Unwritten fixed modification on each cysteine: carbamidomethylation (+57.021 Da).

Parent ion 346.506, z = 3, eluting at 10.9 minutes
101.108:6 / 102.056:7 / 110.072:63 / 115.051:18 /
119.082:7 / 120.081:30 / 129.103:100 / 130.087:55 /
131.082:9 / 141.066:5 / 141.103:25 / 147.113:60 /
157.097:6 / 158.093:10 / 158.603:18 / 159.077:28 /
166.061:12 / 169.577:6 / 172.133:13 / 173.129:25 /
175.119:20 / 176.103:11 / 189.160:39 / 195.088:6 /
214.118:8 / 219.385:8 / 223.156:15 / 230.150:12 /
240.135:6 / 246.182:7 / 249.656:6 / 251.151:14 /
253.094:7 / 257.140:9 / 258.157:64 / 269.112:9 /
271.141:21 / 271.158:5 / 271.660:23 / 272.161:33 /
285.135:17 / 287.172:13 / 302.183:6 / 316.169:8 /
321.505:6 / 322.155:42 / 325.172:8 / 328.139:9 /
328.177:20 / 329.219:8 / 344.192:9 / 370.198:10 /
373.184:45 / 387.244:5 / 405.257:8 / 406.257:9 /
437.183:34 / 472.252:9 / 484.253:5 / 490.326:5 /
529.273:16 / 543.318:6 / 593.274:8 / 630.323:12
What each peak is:
y1-NH3 158.093
y1 175.119
b3-H2O²⁺ 214.118
y2-CH4SO 258.157
y2 322.155
parent-CH4SO³⁺ 325.172
b2 344.192
y3-CH4SO 373.184
y3 437.183
y4-CH4SO 472.252
b4-H2O 484.253
y5-CH4SO 529.273
y5 593.274
y6-CH4SO 630.323
Potential peptides:
1) TK(gg)TGVDM(ox)R: strong
PTMs: a diglycine remnant of ubiquitin on K2 and oxidation on M7; Source protein: Adenylate cyclase type 3 (ADCY3, O60266); Residues whose order the peaks leave open: T1-K2, G4-V5

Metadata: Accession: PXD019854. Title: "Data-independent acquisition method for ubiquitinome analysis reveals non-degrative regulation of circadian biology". Organism: Homo sapiens. The study develops a data-independent acquisition workflow for antibody-enriched diGly (ubiquitin remnant) peptides and applies it to TNF signaling and the circadian ubiquitinome in human cell lines. Conditions of this sample: strain: U2OS; material: cells; treatment: MG132 (proteasome inhibitor); dose: 10 µM; time: 4 h; medium: DMEM with 10% fetal bovine serum; extract: diGly (K-ε-GG) antibody enrichment; fraction: pool P1. The digesting enzyme was trypsin. Precursors were fragmented using HCD; instrument: Q Exactive.